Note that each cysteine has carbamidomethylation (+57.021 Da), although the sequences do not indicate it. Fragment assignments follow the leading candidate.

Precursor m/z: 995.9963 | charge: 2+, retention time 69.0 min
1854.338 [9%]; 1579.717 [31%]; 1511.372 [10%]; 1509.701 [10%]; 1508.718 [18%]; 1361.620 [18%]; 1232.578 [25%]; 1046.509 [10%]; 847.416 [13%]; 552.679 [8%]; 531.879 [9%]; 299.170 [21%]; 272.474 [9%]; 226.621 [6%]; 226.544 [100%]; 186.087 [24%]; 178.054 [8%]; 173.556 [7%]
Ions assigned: 847.416 -> y8 | 1046.509 -> y10 +AQ | 1232.578 -> y12 +GE | 1361.620 -> y13 +E | 1508.718 -> y14 +F | 1579.717 -> y15 +A | 186.087 -> b2 +GQ | 299.170 -> b3 +L
Peptide matches: {"GQLIAFEGEAQGLGTTQDR": "90%"}
Elemental formula: C84H135N25O31
Share of listed intensity explained: 48%
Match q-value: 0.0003
Observed mass: 1989.978 Da
Order taken from the database: G1-Q2, G8-E9, A10-Q11, G12-R19

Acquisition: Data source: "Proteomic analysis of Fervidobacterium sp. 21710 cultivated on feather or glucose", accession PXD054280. Recorded for this sample: organism: Fervidobacterium sp; strain: DSM 21710; genome: CP126500. The enzyme used for digestion was trypsin. MS instrument: Orbitrap Exploris 480.